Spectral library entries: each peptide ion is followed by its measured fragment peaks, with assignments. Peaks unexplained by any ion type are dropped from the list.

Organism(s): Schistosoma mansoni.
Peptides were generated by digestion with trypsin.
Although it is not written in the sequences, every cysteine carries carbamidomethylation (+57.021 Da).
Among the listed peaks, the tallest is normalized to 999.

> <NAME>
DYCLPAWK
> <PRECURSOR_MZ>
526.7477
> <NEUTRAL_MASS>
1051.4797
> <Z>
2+
Product m/z|norm. int.|Annotation
84.08|209|imm. K-NH3
86.10|961|imm. L/I
88.04|110|a1
129.10|198|y1-H2O
130.09|53|y1-NH3
133.04|311|imm. C(cam)
136.08|413|imm. Y
147.11|129|y1
159.09|164|imm. W
169.10|84|int(PA)
246.13|203|int(CL-CO)
251.10|816|a2
274.12|151|int(CL)
279.10|33|b2
333.19|278|y2
355.18|153|int(PAW)
404.23|52|y3
439.13|62|b3
501.28|999|y4
614.37|98|y5
774.40|125|y6
Conf.: good
Next best: DYCIPAWK, speculative

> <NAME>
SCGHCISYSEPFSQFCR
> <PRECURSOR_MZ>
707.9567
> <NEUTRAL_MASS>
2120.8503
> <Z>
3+
Product m/z|norm. int.|Annotation
175.12|71|y1
189.09|22|int(SE-CO)
195.09|10|int(GH)
199.07|34|int(SE-H2O)
216.10|29|int(SQ)
217.08|29|int(SE)
217.13|190|int(PF-CO)
223.11|48|int(SY-CO)
233.09|16|int(SY-H2O)
245.13|73|int(PF)
248.07|14|b2
251.10|23|int(SY)
308.11|11|int(FC)
318.12|29|y2-NH3
332.16|27|int(PFS)
335.15|38|y2
355.12|28|int(CGH)
363.17|15|int(FSQ)
414.16|36|a4
442.15|73|b4
460.22|25|int(PFSQ)
465.19|32|y3-NH3
468.20|11|int(GHCI)
471.22|19|y7^2
482.22|111|y3
574.19|32|a5
593.25|30|y4-NH3
602.18|132|b5
610.28|98|y4
680.29|37|y5-NH3
687.27|59|a6
697.31|587|y5
715.27|171|b6
784.28|123|b7-H2O
802.30|121|b7
827.35|18|y6-NH3
844.38|390|y6
923.42|25|y7-H2O
924.40|50|y7-NH3
941.43|999|y7
947.35|77|b8-H2O
965.36|77|b8
1034.38|67|b9-H2O
1070.47|35|y8
1153.44|10|a10
1157.51|49|y9
1163.42|57|b10-H2O
1181.43|81|b10
Conf.: firm

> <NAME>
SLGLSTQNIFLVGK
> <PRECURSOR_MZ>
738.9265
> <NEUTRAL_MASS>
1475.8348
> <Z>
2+
Product m/z|norm. int.|Annotation
120.08|323|imm. F
129.10|426|y1-H2O
130.09|67|y1-NH3
143.12|254|int(LG-CO)
147.11|105|y1
171.11|69|int(LG)
173.13|999|a2
186.12|168|y2-H2O
201.12|561|b2
204.13|505|y2
228.13|34|int(NI)
240.13|75|b3-H2O
243.11|48|int(QN)
258.14|846|b3
303.20|230|y3
343.23|86|a4
371.23|44|b4
416.29|46|y4
488.29|46|int(NIFL)
563.35|252|y5
790.48|63|y7
901.52|56|y8-NH3
1106.62|296|y10
Conf.: firm

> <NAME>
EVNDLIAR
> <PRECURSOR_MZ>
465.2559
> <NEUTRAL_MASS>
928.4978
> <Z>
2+
Product m/z|norm. int.|Annotation
72.08|486|imm. V
84.04|138|imm. E-H2O
86.10|999|imm. L/I
87.06|107|imm. N
88.04|42|imm. D
102.06|119|a1
112.09|27|imm. R-NH3
175.12|251|y1
201.12|507|a2
211.11|114|b2-H2O
229.12|56|b2
230.08|102|int(ND)
246.16|319|y2
325.15|81|b3-H2O
343.16|64|b3
359.24|324|y3
440.18|135|b4-H2O
472.32|345|y4
587.35|229|y5
701.39|520|y6
Conf.: firm